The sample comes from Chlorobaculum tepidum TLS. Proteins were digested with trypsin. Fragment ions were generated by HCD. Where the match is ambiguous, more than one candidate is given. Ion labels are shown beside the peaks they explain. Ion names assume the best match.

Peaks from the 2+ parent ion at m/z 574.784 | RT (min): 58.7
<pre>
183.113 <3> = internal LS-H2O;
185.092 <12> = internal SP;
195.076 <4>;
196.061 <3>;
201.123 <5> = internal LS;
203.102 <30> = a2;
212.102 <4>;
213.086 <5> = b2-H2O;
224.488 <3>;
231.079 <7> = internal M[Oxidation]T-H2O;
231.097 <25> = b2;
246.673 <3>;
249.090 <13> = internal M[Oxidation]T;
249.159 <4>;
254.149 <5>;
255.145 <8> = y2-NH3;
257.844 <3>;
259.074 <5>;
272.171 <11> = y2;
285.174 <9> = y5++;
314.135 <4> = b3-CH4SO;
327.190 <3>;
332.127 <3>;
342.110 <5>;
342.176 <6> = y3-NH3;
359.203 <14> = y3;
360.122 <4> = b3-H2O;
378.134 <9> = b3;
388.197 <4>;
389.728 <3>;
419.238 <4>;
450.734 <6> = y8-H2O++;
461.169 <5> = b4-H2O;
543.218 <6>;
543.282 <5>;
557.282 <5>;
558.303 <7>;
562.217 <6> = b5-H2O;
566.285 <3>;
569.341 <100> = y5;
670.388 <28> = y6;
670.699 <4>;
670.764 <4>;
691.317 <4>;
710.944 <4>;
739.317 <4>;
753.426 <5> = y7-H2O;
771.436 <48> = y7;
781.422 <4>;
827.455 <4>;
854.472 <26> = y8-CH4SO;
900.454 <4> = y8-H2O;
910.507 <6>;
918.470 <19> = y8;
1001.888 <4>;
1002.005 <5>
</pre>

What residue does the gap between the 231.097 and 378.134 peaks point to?
The separation is 147.037, consistent with methionine (M) with oxidation at residue mass 147.035.

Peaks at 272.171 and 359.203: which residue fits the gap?
The observed gap, 87.032, agrees with the residue mass of serine (S), 87.032.

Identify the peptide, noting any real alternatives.
TEM[Oxidation]TTPLSPR [almost certain, 99%]

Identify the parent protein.
Probable phosphoketolase (CT1524, Q8KCA0), residues 2 to 11.

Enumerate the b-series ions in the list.
b2 and b3.

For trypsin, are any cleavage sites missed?
No site was missed.